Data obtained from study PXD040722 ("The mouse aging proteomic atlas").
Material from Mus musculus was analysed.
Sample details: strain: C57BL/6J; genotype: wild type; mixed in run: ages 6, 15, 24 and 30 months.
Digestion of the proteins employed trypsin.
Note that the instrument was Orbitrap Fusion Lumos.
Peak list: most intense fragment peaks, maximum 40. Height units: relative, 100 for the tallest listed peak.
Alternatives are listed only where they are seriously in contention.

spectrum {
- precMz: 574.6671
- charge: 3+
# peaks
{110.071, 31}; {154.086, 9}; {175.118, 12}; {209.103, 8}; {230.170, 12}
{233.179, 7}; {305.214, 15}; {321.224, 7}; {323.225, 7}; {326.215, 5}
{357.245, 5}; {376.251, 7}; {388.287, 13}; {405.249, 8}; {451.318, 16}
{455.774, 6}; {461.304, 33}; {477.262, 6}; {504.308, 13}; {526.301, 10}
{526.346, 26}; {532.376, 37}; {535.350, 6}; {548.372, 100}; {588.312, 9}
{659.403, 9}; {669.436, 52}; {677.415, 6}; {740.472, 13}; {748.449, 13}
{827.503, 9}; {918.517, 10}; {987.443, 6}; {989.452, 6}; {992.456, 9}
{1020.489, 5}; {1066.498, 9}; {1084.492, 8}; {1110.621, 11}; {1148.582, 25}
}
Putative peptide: VK[TMTpro]HASM[Oxidation]AEPK[TMTpro] (99%)
Mass error: +0.2 ppm
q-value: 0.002
Organism: Mus musculus
Neutral mass: 1720.979 Da
Residues the ladder does not order: V1-K2
Identified fragments: 451.318 (y1), 548.372 (y2), 677.415 (y3), 748.449 (y4), 532.376 (b2), 669.436 (b3), 740.472 (b4), 827.503 (b5), 659.403 (y3-H2O), 918.517 (y6-CH4SO), 326.215 (b3-H2O(2+)), 405.249 (b5-H2O(2+)), 1110.621 (b8-CH4SO), 209.103 (internal-HA), 110.071 (H immonium), 305.214 (tag ion)